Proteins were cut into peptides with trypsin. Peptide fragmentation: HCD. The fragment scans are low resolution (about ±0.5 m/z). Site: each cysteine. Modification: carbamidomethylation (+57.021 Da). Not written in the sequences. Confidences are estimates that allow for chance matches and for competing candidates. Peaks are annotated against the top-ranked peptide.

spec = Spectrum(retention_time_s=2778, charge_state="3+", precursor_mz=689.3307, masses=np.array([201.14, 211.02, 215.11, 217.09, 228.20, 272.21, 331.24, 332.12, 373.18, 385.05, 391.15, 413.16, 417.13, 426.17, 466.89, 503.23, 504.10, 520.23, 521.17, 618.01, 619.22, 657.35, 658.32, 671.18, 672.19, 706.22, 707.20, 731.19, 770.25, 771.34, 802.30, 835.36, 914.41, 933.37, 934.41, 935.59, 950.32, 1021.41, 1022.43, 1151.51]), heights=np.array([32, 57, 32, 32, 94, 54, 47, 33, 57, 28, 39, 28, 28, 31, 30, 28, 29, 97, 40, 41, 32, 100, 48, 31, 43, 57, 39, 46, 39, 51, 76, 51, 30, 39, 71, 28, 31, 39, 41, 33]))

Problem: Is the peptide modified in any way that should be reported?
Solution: None.

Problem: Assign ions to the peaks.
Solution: 520.23 (y_4+); 706.22 (y_6+); 373.18 (y_3+); 272.21 (y_2+); 835.36 (y_7+); 521.17 (y_4+ 13C); 1021.41 (y_9+); 933.37 (y_17++); 201.14 (b_2+); 950.32 (y_8+); 914.41 (b_9+); 503.23 (y_4-NH3+)

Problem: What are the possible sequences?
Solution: VTDATDTPIMADESVFTPR
Confidence: very strong

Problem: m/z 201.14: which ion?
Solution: The ion observed at m/z 201.14 is b_2+. It represents the first 2 residues (VT), charge 1+.